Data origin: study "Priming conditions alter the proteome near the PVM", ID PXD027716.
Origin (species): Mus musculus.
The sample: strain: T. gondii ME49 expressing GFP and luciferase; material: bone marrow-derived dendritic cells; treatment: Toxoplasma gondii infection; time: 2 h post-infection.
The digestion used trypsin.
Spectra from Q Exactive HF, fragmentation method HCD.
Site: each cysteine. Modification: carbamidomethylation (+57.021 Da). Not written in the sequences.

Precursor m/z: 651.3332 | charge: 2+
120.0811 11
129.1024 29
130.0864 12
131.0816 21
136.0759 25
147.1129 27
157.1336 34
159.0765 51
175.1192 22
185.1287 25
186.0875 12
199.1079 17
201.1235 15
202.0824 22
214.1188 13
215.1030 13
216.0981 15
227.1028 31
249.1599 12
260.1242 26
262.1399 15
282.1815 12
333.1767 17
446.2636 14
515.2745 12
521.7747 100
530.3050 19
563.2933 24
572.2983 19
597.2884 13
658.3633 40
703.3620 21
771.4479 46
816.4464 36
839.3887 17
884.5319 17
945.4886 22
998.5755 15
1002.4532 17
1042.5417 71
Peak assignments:
y1-H2O: 129.1024
y1-NH3: 130.0864
a2: 131.0816
y1: 147.1129
int IA-CO: 157.1336
b2: 159.0765
int IA: 185.1287
int TP: 199.1079
int PE: 227.1028
b3: 260.1242
y2: 262.1399
y3: 333.1767
y4: 446.2636
y9(2+): 521.7747
y10-H2O(2+): 563.2933
y10(2+): 572.2983
int PEIQE: 597.2884
y6: 703.3620
y7: 816.4464
y8: 945.4886
y9: 1042.5417
Top candidate: SATPEIQEIADK 0.99
PTMs: none | Formula: C55H92N14O22 | Intensity explained: 64% | Bonds covered: 9 of 11 | Protein's organism: Mus musculus | Precursor neutral mass: 1300.652 Da | Residues whose order the peaks leave open: S1-A2, Q7-E8